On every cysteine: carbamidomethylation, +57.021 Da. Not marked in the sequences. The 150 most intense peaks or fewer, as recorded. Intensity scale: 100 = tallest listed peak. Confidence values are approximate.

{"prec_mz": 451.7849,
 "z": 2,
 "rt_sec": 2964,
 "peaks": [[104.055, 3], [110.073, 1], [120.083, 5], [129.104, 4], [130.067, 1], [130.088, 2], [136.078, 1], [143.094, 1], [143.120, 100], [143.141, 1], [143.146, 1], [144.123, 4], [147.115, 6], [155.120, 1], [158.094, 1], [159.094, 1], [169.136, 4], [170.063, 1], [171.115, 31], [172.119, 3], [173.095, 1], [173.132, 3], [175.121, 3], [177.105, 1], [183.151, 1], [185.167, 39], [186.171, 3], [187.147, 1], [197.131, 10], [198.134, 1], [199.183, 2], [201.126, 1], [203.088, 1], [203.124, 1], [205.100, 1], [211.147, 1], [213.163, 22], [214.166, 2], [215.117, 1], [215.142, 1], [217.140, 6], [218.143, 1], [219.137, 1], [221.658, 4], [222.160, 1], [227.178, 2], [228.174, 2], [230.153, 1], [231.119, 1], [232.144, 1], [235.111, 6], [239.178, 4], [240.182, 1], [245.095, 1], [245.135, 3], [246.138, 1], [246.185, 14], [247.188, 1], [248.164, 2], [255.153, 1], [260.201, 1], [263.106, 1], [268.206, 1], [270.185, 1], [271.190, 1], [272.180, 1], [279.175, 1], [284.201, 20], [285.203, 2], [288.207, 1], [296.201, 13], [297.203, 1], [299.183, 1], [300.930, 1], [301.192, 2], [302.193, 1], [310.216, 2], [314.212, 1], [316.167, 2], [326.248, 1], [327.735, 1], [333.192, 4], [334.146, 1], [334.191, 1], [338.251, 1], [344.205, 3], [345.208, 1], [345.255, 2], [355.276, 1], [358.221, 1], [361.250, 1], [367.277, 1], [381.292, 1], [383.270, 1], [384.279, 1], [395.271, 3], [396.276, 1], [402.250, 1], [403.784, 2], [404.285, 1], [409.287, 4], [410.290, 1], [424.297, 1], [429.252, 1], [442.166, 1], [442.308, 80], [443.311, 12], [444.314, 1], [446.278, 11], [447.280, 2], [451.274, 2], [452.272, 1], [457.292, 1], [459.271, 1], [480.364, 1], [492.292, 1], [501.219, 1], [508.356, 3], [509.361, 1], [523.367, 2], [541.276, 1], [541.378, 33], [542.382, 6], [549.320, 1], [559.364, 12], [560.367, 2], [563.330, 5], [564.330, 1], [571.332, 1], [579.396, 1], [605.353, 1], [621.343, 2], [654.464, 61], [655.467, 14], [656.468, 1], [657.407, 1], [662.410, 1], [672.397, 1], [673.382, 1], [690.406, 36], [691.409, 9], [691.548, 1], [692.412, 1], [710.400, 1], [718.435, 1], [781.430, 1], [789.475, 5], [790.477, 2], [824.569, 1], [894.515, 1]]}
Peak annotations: 175.121: y1 +R, 232.144: y2 +G, 333.192: y3 +T, 446.278: y4 +L, 559.364: y5 +L, 690.406: y6 +M, 789.475: y7 +V, 213.163: b2 +IV, 344.205: b3 +M, 457.292: b4 +L, 158.094: y1-NH3, 215.117: y2-NH3, 316.167: y3-NH3, 429.252: y4-NH3, 672.397: y6-H2O, 673.382: y6-NH3, 185.167: a2, 358.221: internal MLL, 459.271: internal MLLT, 104.055: immonium M, 186.171: a2 iso1, 214.166: b2 iso1, 345.208: b3 iso1, 447.280: y4 iso1, 560.367: y5 iso1, 691.409: y6 iso1, 692.412: y6 iso2, 790.477: y7 iso1
Candidate peptides:
#1 IVMLLTGR (99%)
PTMs: none
Elemental formula: C40H75N11O10S
Theoretical neutral mass: 901.5419 Da
Backbone bonds with an ion: 7 of 7
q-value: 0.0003
Protein match: Aspartate--tRNA ligase (aspS, A0A1D2K775)
Residues: 540-547
Order not shown by the fragments: none

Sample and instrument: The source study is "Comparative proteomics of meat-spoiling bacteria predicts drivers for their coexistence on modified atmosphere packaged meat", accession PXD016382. The protease here was trypsin. These are HCD spectra acquired on Q Exactive HF-X.